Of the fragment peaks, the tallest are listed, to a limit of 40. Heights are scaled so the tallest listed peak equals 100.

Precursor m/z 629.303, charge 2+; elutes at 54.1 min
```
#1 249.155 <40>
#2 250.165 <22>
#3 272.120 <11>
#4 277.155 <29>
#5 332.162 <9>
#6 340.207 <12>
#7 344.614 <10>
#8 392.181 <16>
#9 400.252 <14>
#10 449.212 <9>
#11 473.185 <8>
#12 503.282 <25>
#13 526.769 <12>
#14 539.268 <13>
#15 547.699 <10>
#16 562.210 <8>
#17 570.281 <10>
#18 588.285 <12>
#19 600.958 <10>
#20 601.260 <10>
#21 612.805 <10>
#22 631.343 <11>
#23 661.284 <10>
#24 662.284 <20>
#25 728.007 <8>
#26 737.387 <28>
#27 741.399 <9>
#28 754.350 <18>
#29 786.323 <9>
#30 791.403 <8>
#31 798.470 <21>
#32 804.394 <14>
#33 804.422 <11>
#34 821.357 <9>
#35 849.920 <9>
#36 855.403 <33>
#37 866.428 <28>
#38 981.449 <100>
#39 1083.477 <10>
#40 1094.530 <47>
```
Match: YLDESFNLEK - 99%
PTMs: none; Theoretical neutral mass: 1256.5925 Da; Matched intensity: 46%; Cleavages seen: 5 of 9; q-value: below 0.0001; Protein match: Spermine/spermidine N-acetyltransferase (Fjoh_3300, A5FEQ7); Location: 41-50; Taxon: Flavobacterium johnsoniae
Fragment ions:
  249.155 a2
  277.155 b2
  392.181 b3
  503.282 y4
  539.268 y9-NH3^2
  737.387 y6
  866.428 y7
  981.449 y8
  1094.530 y9

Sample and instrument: Sample origin: Flavobacterium johnsoniae. Sample details: medium: CYE medium. The digesting enzyme was trypsin. For these measurements the instrument was timsTOF Pro.